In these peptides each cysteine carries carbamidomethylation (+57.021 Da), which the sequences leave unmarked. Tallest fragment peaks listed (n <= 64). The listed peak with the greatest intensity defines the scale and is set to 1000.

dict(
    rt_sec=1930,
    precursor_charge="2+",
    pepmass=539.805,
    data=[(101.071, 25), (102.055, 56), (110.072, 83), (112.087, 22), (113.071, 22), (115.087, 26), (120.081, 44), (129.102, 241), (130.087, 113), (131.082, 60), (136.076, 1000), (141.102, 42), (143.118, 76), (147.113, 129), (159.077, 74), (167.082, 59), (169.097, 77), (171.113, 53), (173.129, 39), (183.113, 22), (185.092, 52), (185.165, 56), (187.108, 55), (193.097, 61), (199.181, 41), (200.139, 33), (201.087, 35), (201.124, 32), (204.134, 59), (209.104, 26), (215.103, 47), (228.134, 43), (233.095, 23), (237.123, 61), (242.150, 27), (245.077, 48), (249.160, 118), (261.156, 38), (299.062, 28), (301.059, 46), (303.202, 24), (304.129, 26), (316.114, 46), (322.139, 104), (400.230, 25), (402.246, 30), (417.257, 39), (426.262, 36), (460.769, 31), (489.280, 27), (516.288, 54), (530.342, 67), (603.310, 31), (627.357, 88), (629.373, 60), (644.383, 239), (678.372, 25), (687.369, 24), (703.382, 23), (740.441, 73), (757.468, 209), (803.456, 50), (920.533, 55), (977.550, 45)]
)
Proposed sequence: TGYLNLRNK, almost certain
Modified residues: none
Molecular formula: C47H79N15O14
Calculated monoisotopic mass: 1077.5931 Da
Backbone bonds with an ion: 8 of 8
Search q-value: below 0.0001
Organism: Mus musculus
Neutral mass: 1077.595 Da
Residues the ladder does not order: none
Marked peaks: 147.113 = y1 +K, 261.156 = y2 +N, 417.257 = y3 +R, 530.342 = y4 +L, 644.383 = y5 +N, 757.468 = y6 +L, 920.533 = y7 +Y, 460.769 = y7^2, 977.550 = y8 +G, 489.280 = y8^2, 159.077 = b2 +TG, 322.139 = b3 +Y, 129.102 = y1-18, 130.087 = y1-17, 400.230 = y3-17, 627.357 = y5-17, 740.441 = y6-17, 304.129 = b3-18, 131.082 = a2, 200.139 = LN-28 internal, 228.134 = LN internal, 112.087 = imm(R-17), 136.076 = imm(Y)

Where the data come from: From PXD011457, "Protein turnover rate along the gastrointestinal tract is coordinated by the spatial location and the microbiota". The biological material was derived from Mus musculus. The sample: fraction: SAX fraction pH 11. Protein cleavage by trypsin. Fragmentation | HCD.